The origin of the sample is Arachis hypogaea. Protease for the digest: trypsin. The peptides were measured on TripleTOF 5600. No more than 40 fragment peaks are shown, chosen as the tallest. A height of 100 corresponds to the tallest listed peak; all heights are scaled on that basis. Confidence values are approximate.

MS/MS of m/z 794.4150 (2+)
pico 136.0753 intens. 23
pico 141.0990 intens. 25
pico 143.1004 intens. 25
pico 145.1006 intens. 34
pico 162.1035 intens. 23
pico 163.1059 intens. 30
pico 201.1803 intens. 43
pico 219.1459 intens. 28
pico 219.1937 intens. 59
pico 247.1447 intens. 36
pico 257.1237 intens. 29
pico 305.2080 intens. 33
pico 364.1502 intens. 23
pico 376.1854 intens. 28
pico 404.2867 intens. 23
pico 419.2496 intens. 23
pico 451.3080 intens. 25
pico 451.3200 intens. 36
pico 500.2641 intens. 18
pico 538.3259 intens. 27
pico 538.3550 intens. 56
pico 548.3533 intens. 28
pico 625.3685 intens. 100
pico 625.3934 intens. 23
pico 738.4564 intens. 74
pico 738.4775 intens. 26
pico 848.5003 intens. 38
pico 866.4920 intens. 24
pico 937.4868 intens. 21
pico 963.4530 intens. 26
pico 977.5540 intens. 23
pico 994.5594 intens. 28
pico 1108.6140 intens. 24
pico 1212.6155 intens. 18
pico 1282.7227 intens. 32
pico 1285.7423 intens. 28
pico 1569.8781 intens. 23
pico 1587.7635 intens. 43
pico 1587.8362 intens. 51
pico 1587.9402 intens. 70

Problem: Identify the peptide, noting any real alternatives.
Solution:
  VFESMQQLSSK[+304.2054]	almost certain

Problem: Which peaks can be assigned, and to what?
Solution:
| m/z | ion |
|---|---|
| 219.1459 | a2 |
| 247.1447 | b2 |
| 364.1502 | int. FES |
| 376.1854 | b3 |
| 451.3200 | y1 |
| 538.3550 | y2 |
| 625.3934 | y3 |
| 738.4564 | y4 |
| 848.5003 | y5-H2O |
| 963.4530 | b8 |
| 977.5540 | y6-NH3 |
| 1108.6140 | y7-NH3 |
| 1587.8362 | p |